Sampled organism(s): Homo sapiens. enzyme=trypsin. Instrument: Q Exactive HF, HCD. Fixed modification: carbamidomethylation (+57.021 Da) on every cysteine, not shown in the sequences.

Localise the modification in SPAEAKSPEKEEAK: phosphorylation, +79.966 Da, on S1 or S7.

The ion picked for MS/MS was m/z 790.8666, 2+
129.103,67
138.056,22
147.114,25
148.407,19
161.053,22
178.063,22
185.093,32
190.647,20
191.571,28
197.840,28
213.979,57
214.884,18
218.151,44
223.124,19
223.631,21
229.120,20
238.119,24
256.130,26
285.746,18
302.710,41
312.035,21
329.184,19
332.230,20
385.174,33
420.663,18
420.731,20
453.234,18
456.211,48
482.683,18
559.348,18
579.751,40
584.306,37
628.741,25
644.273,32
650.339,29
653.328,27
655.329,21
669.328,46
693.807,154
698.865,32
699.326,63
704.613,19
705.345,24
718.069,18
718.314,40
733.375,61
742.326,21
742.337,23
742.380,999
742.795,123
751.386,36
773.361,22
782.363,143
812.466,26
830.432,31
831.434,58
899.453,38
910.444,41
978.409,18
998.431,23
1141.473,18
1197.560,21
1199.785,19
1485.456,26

Modified at S7: SPAEAKS[Phospho]PEKEEAK. Evidence: b_4+ at 385.174, b_5+ at 456.211 and b_6+ at 584.306. Fits S7. Does not fit S1.

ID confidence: almost certain, 98%
Ion assignments:
y_1-H2O+: 129.103
y_6+: 733.375
b_5+: 456.211
y_2+: 218.151
y_8-H3PO4+: 899.453
b_6+: 584.306
b_4+: 385.174
b_2+: 185.093
y_7+: 830.432
b_7-H3PO4+: 653.328
b_3+: 256.130
y_1+: 147.114
b_3-H2O+: 238.119
y_3-H2O+: 329.184